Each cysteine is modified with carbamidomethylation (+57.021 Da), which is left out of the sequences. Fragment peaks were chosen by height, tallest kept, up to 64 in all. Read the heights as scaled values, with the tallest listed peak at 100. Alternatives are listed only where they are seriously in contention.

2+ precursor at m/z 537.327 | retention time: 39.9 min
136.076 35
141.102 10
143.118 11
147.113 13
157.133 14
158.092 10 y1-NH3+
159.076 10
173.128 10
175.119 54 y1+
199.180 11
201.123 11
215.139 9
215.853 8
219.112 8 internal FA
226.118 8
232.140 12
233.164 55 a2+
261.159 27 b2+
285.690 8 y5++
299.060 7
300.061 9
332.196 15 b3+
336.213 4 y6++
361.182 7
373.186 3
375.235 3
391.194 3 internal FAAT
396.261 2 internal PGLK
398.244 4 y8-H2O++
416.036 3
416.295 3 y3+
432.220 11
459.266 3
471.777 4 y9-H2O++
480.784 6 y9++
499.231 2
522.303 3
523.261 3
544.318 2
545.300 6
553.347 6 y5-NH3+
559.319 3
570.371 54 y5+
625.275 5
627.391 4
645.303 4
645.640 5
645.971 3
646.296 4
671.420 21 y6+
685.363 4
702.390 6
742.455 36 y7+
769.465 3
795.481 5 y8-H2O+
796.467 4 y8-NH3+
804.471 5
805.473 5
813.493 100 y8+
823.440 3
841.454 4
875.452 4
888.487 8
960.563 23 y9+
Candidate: IFAATPGLKR
Match probability: 0.99
Next best: n/a
Modified residues: none
Explained intensity: 60%

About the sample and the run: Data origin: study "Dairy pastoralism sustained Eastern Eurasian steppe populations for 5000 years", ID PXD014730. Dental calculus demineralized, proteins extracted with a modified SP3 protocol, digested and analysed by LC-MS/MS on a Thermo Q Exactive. The sample: organism: Homo sapiens (ancient); material: dental calculus; extract: demineralized, SP3 protein extraction. The sample was digested using trypsin. What were the spectra measured on? Q Exactive.